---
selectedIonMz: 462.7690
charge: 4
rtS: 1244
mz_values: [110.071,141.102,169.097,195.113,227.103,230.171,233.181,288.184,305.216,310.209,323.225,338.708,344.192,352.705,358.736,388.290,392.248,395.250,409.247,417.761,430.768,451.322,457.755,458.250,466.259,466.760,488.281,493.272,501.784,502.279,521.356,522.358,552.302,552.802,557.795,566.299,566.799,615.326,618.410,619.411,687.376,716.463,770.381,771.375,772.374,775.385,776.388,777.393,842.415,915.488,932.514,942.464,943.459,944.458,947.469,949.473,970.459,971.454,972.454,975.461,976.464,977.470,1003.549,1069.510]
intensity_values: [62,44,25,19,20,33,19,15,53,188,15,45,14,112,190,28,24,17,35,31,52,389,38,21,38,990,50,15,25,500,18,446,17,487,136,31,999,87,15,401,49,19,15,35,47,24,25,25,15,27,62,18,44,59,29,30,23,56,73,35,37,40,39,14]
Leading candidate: [+304.2071]-RNEIDAEPPAK[+304.2071]
P(correct): 99%
Modified residues: a TMTpro tag on the N-terminus and a TMTpro tag on K11 | Chemical formula: C68[13C]14H136N18[15N]4O25 | Intensity explained: 75% | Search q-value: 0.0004 | Taxon: Homo sapiens | Neutral mass: 1847.047 Da | Stretches of unproven order: R1-N2
Assigned peaks: 566.799 = b7^2 | 466.760 = b5^2 | 502.279 = b6^2 | 522.358 = y2 | 619.411 = y3 | 451.322 = y1 | 358.736 = y4^2 | 310.209 = y3^2 | 557.795 = b7-H2O^2 | 352.705 = b3^2 | 615.326 = b8^2 | 932.514 = b5 | 305.216 = whole tag | 687.376 = b3-NH3 | 141.102 = PA-CO internal | 1003.549 = b6 | 457.755 = b5-H2O^2 | 409.247 = b4^2 | 915.488 = b5-NH3 | 169.097 = PA internal | 458.250 = b5-NH3^2 | 227.103 = EP internal | 195.113 = PP internal | 716.463 = y4 | 493.272 = b6-H2O^2 | 288.184 = b2^2 | 344.192 = b3-NH3^2

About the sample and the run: Biological source: Homo sapiens. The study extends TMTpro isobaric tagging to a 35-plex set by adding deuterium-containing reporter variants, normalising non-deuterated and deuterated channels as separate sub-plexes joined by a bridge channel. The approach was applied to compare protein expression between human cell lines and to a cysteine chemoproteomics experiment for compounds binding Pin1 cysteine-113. Sample details: material: cells. Digestion: trypsin. Fragmented using HCD.